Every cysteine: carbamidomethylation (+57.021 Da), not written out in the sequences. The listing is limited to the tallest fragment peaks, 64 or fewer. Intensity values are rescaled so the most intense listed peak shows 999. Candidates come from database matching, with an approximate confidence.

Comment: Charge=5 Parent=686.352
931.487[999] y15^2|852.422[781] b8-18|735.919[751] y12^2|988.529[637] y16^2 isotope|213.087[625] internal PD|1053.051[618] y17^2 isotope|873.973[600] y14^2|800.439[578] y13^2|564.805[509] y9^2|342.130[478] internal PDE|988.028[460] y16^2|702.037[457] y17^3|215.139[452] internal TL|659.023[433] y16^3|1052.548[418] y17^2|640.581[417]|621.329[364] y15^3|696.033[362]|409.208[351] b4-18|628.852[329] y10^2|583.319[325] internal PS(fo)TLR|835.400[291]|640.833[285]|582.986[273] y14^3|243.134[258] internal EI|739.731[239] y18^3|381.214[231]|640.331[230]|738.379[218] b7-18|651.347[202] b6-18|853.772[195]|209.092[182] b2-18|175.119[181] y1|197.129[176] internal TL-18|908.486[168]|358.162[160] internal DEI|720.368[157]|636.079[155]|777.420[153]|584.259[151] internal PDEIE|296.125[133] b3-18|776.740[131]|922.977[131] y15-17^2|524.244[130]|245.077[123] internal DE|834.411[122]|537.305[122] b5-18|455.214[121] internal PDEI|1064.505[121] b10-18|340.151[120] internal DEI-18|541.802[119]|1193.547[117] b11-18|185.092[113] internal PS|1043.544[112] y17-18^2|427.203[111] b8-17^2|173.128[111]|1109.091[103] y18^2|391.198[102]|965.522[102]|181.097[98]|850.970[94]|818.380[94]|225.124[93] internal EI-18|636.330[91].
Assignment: EPSLKNSNPDEIEIDFETLKPS(fo)TLRELER
How sure: very weak
Close rivals: EPSLKNSNPDEIEIDFETLKPST(fo)LRELER, very weak
Measured neutral mass: 3426.724 Da

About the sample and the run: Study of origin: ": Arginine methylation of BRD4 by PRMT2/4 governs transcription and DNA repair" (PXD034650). The biological source of the sample is Homo sapiens. Sample details: strain: HEK293T; material: Myc-BRD4 immunoprecipitate gel band; genotype: overexpression of Myc-BRD4. Protease: trypsin. Instrument: Orbitrap Fusion Lumos; fragmentation: HCD.